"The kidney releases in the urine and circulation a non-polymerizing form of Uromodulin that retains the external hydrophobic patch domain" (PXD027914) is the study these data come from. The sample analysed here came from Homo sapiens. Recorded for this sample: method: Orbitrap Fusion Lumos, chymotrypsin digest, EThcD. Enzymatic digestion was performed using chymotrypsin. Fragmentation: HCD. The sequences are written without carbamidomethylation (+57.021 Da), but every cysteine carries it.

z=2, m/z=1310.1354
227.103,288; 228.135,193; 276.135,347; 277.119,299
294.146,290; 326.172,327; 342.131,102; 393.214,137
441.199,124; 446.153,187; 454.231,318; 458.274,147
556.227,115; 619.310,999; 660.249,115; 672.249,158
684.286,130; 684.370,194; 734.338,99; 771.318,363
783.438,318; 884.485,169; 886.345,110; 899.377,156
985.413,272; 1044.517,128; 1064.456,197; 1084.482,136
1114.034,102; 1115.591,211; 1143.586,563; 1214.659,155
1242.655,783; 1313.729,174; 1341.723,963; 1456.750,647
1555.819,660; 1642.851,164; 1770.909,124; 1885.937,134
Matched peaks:
227.10: PE internal
228.14: VQ internal
276.14: y2-H2O
277.12: y2-NH3
294.15: y2
326.17: PEV internal
342.13: DPE internal
393.21: y3
441.20: DPEV internal
446.15: SQDD internal
454.23: PEVQ internal
458.27: b4
619.31: y5
684.37: b6
734.34: y6
783.44: b7
884.49: b8
1044.52: b9
1064.46: y9
1114.03: b20++
1115.59: a10
1143.59: b10
1214.66: a11
1242.66: b11
1313.73: a12
1341.72: b12
1456.75: b13
1555.82: b14
1642.85: b15
1770.91: b16
1885.94: b17
Proposed peptide: ISRTPEVTCVVVDVSQDDPEVQF (0.99)
Modifications: only the fixed ones; Elemental formula: C112H179N29O41S; Precursor mass error: +1.1 ppm; Share of listed intensity explained: 86%; Measured neutral mass: 2618.256 Da; Order not shown by the fragments: I1-T4, P5-E6, P19-E20, Q22-F23